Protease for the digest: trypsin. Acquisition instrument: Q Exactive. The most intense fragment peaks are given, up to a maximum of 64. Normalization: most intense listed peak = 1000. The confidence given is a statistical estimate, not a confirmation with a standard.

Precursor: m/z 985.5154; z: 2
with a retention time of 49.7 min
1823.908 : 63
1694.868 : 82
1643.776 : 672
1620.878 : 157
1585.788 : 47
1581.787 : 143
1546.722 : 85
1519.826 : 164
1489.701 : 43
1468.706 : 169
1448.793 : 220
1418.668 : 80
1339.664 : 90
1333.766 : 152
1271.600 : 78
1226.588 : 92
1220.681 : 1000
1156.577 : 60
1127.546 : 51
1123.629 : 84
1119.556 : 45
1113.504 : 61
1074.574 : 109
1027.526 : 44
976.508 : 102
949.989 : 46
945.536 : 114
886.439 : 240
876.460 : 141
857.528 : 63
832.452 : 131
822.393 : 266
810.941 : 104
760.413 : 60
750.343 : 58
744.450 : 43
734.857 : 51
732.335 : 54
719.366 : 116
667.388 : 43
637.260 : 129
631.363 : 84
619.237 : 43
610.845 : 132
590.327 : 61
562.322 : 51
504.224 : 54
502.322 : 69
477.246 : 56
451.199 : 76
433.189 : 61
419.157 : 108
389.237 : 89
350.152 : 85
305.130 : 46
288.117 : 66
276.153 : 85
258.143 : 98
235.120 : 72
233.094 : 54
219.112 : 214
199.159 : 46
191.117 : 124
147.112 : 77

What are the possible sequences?
1. AFMTADLPHELIELLEK (confident, 99%)

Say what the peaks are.
  147.112 y1
  191.117 a2
  219.112 b2
  233.094 internal MT
  258.143 y2-H2O
  276.153 y2
  288.117 internal TAD
  350.152 b3
  389.237 y3
  419.157 internal MTAD
  433.189 b4-H2O
  451.199 b4
  477.246 internal LPHE
  502.322 y4
  504.224 b5-H2O
  562.322 y9²⁺
  590.327 internal PHELI
  610.845 y10²⁺
  631.363 y5
  637.260 b6
  667.388 y11²⁺
  719.366 internal PHELIE
  732.335 b7-H2O
  734.857 b13²⁺
  744.450 y6
  750.343 b7
  760.413 y13²⁺
  810.941 y14²⁺
  857.528 y7
  876.460 y15²⁺
  949.989 y16²⁺
  976.508 prec-H2O²⁺
  1113.504 b10
  1123.629 y9
  1220.681 y10
  1226.588 b11
  1333.766 y11
  1339.664 b12
  1448.793 y12
  1468.706 b13
  1519.826 y13
  1581.787 b14
  1620.878 y14
  1694.868 b15
  1823.908 b16

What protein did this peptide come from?
Clathrin heavy chain 1 (CHC1, Q0WNJ6), residues 1008 to 1024 (other genes whose proteins hold it: 3).

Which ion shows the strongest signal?
m/z 1220.681 corresponds to y10, i.e. the last 10 residues (PHELIELLEK), charge 1+.

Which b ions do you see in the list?
b2, b3, b4, b6, b7, b10, b11, b12, b13, b14, b15 and b16.

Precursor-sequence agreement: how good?
Error -3.5 ppm vs. calculated m/z 985.5188.